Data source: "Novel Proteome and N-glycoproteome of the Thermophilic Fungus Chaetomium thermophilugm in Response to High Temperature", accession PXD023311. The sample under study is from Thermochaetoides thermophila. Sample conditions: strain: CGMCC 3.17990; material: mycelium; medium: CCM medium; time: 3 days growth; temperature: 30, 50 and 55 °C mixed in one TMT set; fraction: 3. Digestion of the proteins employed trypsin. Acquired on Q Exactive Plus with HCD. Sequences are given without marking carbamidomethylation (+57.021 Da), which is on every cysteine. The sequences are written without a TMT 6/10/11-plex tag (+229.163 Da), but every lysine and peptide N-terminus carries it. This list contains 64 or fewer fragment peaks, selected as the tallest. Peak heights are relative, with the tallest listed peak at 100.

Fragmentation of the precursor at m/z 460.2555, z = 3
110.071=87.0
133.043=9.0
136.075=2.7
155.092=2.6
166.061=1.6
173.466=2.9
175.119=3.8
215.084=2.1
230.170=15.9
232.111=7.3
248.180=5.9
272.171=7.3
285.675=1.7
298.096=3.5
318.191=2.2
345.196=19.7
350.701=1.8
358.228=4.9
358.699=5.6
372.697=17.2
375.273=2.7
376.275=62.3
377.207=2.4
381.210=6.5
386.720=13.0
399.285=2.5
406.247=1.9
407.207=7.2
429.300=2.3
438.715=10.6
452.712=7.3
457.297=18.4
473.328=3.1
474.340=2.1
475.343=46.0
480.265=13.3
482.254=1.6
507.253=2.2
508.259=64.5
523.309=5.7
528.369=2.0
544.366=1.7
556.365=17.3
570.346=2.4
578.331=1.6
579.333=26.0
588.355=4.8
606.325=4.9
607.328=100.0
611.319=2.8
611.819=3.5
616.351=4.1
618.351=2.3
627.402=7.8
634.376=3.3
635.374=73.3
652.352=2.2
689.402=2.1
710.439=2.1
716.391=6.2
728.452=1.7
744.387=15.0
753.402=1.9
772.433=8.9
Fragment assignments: 376.275 (y1), 475.343 (y2), 635.374 (y3), 318.191 (y3²⁺), 772.433 (y4), 386.720 (y4²⁺), 345.196 (b1), 508.259 (b2), 607.328 (b3), 744.387 (b4), 372.697 (b4²⁺), 452.712 (b5²⁺), 618.351 (y3-NH3), 480.265 (a2), 579.333 (a3), 716.391 (a4), 298.096 (int HC), 110.071 (imm(H)), 133.043 (imm(C(cam))), 136.075 (imm(Y)), 230.170 (whole tag)
Matches: {"DYVHCVK": "99%"}
Molecular formula: C56[13C]8H101N13[15N]2O16S
Theoretical neutral mass: 1377.7481 Da
Precursor mass error: -2.4 ppm
Share of listed intensity explained: 76%
Backbone bonds with an ion: 6 of 6
Protein: Putative dihydroorotate protein (CTHT_0037330, G0S7X5)
Neutral mass: 1377.745 Da
Residues the ladder does not order: none